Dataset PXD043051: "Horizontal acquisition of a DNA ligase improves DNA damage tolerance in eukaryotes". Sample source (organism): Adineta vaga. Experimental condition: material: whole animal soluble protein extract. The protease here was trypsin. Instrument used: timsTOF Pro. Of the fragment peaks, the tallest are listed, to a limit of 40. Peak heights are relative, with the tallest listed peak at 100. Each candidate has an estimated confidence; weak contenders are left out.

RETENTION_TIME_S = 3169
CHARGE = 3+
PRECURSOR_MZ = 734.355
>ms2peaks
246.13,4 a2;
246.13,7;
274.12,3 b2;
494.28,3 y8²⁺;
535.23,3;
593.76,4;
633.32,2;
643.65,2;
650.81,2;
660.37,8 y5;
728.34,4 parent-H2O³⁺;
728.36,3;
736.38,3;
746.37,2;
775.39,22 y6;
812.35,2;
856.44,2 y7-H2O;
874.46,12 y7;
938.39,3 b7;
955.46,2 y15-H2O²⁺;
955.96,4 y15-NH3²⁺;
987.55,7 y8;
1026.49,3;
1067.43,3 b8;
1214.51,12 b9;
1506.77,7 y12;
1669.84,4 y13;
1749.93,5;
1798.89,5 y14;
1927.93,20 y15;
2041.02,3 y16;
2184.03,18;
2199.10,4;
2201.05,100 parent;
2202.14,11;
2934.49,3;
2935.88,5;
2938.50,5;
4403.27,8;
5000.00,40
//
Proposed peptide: C[+57.0215]IEEYKDEFIVDDELRK, 0.99
Mods: carbamidomethylation on C1 | Molecular formula: C96H149N23O34S | Calculated monoisotopic mass: 2200.0358 Da | Explained intensity: 63% | Bond coverage: 11 of 16 | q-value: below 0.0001 | Residues whose order the peaks leave open: K6-D7, D13-K17